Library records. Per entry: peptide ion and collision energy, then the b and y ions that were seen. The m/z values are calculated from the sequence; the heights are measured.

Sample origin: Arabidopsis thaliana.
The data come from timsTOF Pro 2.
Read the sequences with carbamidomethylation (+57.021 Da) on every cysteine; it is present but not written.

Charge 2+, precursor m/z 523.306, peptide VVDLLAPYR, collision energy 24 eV
314.171 46 b3
427.255 37 b4
435.235 48 y3
506.272 44 y4
611.376 33 b6
619.356 82 y5
732.440 16 y6
847.467 100 y7
946.536 52 y8

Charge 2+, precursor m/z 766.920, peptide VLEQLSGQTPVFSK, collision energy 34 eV
381.213 58 y3
470.261 78 b4
577.334 40 y5
583.345 90 b5
670.377 40 b6
678.382 32 y6
806.441 36 y7
855.457 61 b8
863.462 32 y8
950.494 100 y9
956.505 46 b9
1063.578 54 y10
1152.626 58 b11
1191.637 52 y11
1299.694 34 b12
1320.679 25 y12

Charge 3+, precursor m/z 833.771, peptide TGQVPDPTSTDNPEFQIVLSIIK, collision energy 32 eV
287.135 98 b3
386.203 50 b4
457.308 41 y8^2
460.313 80 y4
530.842 100 y9^2
573.397 38 y5
598.283 53 b6
643.890 32 y11^2
672.465 36 y6
785.549 74 y7
883.416 75 b9
1057.554 73 y19^2
1060.677 92 y9
1189.719 62 y10
1213.533 37 b12
1286.772 46 y11

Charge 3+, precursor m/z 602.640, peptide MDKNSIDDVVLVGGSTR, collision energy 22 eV
420.220 62 y4
477.242 68 y5
559.263 100 b10^2
576.310 81 y6
615.805 99 b11^2
689.329 44 b6
689.394 92 y7
1018.451 69 b9